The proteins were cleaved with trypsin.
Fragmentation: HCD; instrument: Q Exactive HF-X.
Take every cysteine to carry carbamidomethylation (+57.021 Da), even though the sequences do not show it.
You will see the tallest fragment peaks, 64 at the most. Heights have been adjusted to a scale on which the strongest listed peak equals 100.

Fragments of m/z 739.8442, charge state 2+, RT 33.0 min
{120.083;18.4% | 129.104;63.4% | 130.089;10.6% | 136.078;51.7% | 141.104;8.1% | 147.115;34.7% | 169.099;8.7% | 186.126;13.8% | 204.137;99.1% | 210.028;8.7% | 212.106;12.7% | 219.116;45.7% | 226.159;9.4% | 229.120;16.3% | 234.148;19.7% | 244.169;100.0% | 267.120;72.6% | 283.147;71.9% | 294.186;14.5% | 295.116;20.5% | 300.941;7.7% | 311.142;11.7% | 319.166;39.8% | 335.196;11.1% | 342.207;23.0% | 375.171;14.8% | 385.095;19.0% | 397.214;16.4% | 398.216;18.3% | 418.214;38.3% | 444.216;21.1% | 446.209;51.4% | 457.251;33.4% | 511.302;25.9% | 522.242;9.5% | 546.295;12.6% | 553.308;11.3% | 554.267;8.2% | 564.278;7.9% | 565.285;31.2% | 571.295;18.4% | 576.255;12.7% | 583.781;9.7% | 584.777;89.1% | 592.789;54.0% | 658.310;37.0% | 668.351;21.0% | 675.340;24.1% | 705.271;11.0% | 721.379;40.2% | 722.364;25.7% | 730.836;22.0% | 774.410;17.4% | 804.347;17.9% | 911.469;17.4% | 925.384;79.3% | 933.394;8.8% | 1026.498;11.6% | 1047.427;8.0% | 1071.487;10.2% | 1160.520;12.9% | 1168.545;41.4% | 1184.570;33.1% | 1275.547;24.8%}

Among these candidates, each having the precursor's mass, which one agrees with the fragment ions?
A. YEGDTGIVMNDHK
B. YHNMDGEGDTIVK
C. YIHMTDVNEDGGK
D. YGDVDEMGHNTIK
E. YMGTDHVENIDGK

Answer: E (YMGTDHVENIDGK).

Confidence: 0.99
Labelled peaks:
m/z 129.104: y1-H2O
m/z 130.089: y1-NH3
m/z 136.078: imm Y
m/z 147.115: y1
m/z 186.126: y2-H2O
m/z 204.137: y2
m/z 267.120: a2
m/z 295.116: b2
m/z 319.166: y3
m/z 546.295: y5
m/z 564.278: y10++
m/z 583.781: y11-H2O++
m/z 592.789: y11++
m/z 658.310: y12++
m/z 675.340: y6
m/z 705.271: b6
m/z 730.836: precursor-H2O++
m/z 774.410: y7
m/z 804.347: b7
m/z 911.469: y8
m/z 933.394: b8
m/z 1026.498: y9
m/z 1047.427: b9
m/z 1160.520: b10
m/z 1184.570: y11
m/z 1275.547: b11